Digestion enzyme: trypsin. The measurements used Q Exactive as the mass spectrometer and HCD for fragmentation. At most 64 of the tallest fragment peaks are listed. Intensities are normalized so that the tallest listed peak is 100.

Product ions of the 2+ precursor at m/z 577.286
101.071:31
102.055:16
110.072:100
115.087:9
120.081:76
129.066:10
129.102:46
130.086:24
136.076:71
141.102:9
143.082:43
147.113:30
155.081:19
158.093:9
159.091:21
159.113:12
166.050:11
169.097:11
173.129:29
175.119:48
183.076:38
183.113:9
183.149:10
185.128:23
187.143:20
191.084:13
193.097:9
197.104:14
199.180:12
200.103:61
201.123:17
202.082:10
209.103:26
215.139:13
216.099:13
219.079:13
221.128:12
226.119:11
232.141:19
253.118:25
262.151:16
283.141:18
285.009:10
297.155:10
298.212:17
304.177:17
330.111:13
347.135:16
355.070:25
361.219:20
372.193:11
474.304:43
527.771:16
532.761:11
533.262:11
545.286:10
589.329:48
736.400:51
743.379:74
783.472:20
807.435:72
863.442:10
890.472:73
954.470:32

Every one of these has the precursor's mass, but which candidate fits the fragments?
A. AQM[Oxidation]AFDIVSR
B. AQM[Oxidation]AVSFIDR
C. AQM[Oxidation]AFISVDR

It is A, AQM[Oxidation]AFDIVSR. Matching b and y ions: 10 for A, 6 for B and 7 for C.

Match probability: 0.99
Peak assignments: 175.119 y1, 262.151 y2, 361.219 y3, 474.304 y4, 589.329 y5, 736.400 y6, 807.435 y7, 954.470 y8, 200.103 b2, 347.135 b3, 158.093 y1-17, 890.472 y8-64, 532.761 y9-18^2, 183.076 b2-17, 283.141 b3-64, 330.111 b3-17, 545.286 parent-64^2, 101.071 immonium Q, 120.081 immonium F, 533.262 y9-18^2 13C